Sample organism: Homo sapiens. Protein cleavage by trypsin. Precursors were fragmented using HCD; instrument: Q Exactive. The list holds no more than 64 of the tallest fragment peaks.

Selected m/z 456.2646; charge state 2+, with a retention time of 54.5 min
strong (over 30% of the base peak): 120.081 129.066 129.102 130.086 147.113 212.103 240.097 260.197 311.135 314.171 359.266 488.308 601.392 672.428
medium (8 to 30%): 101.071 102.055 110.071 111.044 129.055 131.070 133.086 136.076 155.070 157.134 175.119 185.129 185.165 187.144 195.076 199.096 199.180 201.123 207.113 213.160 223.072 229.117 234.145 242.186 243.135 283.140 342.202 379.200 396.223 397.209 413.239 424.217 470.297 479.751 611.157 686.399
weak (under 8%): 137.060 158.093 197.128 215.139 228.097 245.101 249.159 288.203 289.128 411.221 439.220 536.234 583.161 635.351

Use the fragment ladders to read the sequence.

The precursor m/z of 456.2646 at charge 2+ translates to a neutral mass of 910.515 Da.

Reading the y ions from the C-terminus, with water plus a proton (19.018) as the start:
y1 147.113: +128.095 = K
y2 260.197: +113.084 = L/I
y3 359.266: +99.069 = V
y4 488.308: +129.042 = E
y5 601.392: +113.084 = L/I
y6 672.428: +71.036 = A
Subtracting the last y ion from MH+: 239.09 = unidentified residues

The b-ion series, read from the N-terminus, with a start of 1.007 (one proton):
b? 240.097: +239.090 = unidentified residues
b? 311.135: +71.038 = A
b? 424.217: +113.082 = L/I

From these steps alone: (239.090 Da)ALEVLK. Each L may be isoleucine.

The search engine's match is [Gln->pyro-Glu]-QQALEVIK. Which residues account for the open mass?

[Gln->pyro-Glu]-QQ accounts for the 239.090 gap (calc. 239.091).
Total: 910.512 Da calculated, 910.515 Da from the precursor.

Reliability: firm, 99%
Identified fragments: 147.113 = y1, 260.197 = y2, 359.266 = y3, 488.308 = y4, 601.392 = y5, 672.428 = y6, 240.097 = b2, 311.135 = b3, 424.217 = b4, 129.102 = y1-18, 130.086 = y1-17, 242.186 = y2-18, 470.297 = y4-18, 223.072 = b2-17, 536.234 = b5-17, 212.103 = a2, 283.140 = a3, 396.223 = a4, 157.134 = int(AL-28), 185.129 = int(AL), 185.165 = int(VI-28), 201.123 = int(EV-28), 213.160 = int(VI), 215.139 = int(LE-28), 229.117 = int(EV), 243.135 = int(LE), 314.171 = int(ALE), 342.202 = int(LEV), 413.239 = int(ALEV), 101.071 = imm Q, 102.055 = imm E